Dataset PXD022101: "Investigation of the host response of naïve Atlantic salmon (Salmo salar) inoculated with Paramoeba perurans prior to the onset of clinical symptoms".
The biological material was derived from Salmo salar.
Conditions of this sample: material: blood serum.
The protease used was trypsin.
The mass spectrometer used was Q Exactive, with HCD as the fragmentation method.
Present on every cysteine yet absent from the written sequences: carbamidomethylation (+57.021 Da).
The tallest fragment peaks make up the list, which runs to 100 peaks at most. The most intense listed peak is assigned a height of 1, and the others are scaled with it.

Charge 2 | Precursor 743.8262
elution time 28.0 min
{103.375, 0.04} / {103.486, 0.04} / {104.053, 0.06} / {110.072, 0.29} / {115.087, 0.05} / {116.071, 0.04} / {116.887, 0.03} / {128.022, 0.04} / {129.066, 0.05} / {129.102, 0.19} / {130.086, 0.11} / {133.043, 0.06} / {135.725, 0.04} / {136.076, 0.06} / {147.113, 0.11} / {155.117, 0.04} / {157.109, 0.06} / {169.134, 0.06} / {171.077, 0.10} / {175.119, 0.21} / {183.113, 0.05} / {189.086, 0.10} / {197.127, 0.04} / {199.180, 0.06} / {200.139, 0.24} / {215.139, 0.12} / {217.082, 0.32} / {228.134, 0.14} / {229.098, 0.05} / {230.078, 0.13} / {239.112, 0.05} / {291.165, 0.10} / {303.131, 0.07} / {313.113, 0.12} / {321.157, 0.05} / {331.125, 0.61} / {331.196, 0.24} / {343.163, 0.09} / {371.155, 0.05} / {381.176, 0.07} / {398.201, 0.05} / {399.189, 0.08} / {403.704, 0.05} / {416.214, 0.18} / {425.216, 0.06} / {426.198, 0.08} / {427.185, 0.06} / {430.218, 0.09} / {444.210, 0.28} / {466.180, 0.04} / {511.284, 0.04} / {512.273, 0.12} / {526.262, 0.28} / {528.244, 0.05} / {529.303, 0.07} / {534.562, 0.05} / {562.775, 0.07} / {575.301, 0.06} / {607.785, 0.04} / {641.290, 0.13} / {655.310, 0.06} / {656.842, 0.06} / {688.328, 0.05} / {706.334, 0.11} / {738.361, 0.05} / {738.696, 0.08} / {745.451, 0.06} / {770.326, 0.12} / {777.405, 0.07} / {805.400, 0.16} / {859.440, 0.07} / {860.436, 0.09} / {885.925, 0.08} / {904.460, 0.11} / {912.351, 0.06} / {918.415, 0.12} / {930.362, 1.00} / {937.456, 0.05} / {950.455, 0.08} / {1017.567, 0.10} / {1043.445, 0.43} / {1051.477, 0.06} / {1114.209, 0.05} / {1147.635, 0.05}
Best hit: TDNLICEDTSYR
P(correct): 0.99
Calculated monoisotopic mass: 1485.6406 Da
Precursor error: -1.8 ppm
Matched intensity: 52%
Cleavages seen: 9 of 11
Precursor neutral mass: 1485.638 Da
Ion assignments:
C(cam) immonium: 133.043
Y immonium: 136.076
y1-H2O+: 157.109
y1+: 175.119
a2+: 189.086
internal NL-CO: 200.139
b2+: 217.082
internal NL: 228.134
internal DN: 230.078
a3+: 303.131
b3-H2O+: 313.113
y2-NH3+: 321.157
b3+: 331.125
internal DNL: 343.163
a4+: 416.214
y3+: 425.216
b4-H2O+: 426.198
b4-NH3+: 427.185
b4+: 444.210
y4+: 526.262
y5+: 641.290
y6+: 770.326
y7-H2O+: 912.351
y7+: 930.362
y8+: 1043.445